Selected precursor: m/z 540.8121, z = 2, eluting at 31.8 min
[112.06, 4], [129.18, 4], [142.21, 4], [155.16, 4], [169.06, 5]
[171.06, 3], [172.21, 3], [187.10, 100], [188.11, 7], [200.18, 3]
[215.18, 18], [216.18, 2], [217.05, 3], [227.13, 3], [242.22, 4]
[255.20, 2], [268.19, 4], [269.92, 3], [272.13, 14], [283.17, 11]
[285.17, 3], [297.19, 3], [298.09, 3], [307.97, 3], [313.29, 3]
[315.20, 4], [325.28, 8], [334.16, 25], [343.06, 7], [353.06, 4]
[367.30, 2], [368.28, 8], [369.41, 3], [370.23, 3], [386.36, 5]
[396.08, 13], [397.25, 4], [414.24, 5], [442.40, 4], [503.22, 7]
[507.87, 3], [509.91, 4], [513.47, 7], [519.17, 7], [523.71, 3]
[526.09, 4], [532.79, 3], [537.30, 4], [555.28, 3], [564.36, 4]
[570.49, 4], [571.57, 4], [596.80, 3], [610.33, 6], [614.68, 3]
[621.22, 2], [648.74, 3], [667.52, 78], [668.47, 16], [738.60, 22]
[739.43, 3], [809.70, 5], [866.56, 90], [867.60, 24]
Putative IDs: {"TIGAAPGAVAPR": "99%"}
Modifications: none
Molecular formula: C47H81N15O14
Monoisotopic mass: 1079.6087 Da
Precursor error: +0.8 ppm
Explained intensity: 70%
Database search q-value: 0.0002
Protein: Translation initiation factor IF-2 (infB, A0A2N9AQR3)
Location: 52-63
Measured neutral mass: 1079.610 Da
Ions assigned: 187.10 is a2+ | 215.18 is b2+ | 272.13 is y2+ or b3+ | 315.20 is a4+ | 334.16 is y7++ | 386.36 is a5+ | 396.08 is b5-H2O+ | 397.25 is b5-H2O+ iso1 | 414.24 is b5+ | 442.40 is y4+ | 513.47 is y5+ | 570.49 is y6+ | 667.52 is y7+ | 668.47 is y7+ iso1 | 738.60 is y8+ or b9+ | 866.56 is y10+ | 867.60 is y10+ iso1

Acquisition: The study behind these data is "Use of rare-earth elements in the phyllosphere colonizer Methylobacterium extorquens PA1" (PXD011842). The origin of the sample is Methylorubrum extorquens PA1. Recorded for this sample: strain: PA1; material: bacterial cells. The digestion used trypsin. Measured on Orbitrap Fusion (HCD). Low-resolution MS/MS; allow 0.5 m/z on fragment masses.